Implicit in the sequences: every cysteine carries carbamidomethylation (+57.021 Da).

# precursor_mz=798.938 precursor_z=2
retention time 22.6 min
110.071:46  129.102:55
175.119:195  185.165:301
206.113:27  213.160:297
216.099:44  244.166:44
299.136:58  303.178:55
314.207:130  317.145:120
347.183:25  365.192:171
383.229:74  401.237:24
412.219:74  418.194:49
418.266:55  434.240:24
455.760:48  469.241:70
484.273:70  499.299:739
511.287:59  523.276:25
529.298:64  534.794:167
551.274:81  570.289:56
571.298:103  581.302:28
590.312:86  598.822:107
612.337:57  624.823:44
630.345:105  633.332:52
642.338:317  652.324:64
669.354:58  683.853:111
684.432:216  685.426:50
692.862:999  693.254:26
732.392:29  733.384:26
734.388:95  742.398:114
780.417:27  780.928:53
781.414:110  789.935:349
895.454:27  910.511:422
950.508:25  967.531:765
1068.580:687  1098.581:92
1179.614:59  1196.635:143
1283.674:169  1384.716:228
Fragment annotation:
- y1, 175.119
- y2, 303.178
- y4, 499.299
- y8, 910.511
- y8 2+, 455.760
- y9, 967.531
- y9 2+, 484.273
- y10, 1068.580
- y10 2+, 534.794
- y11, 1196.635
- y11 2+, 598.822
- y12, 1283.674
- y12 2+, 642.338
- y13, 1384.716
- y13 2+, 692.862
- y14 2+, 742.398
- b2, 213.160
- b3, 314.207
- b4, 401.237
- b5, 529.298
- b6, 630.345
- b11, 1098.581
- y9-NH3, 950.508
- y11-NH3, 1179.614
- y11-NH3 2+, 590.312
- y12-H2O 2+, 633.332
- y13-H2O 2+, 683.853
- b4-H2O, 383.229
- b5-H2O, 511.287
- b6-H2O, 612.337
- b7-H2O, 669.354
- b9-H2O, 895.454
- a2, 185.165
- precursor-H2O 2+, 789.935
- SQ internal, 216.099
- TSQ-H2O internal, 299.136
- TSQ internal, 317.145
- PEGK internal, 412.219
- TSQT internal, 418.194
Shortlist:
  LVTSQTGPEGKPVQR 99%
Elemental formula: C68H117N21O23
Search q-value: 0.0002
Neutral mass: 1595.861 Da
Order taken from the database: P8-K11, P12-V13

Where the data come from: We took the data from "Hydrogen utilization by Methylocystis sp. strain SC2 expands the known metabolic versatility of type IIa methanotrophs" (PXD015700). The sample analysed here came from Methylocystis hydrogenophila. Conditions of this sample: strain: SC2; material: cells. Cleavage enzyme: trypsin. The peptides were measured on Q Exactive.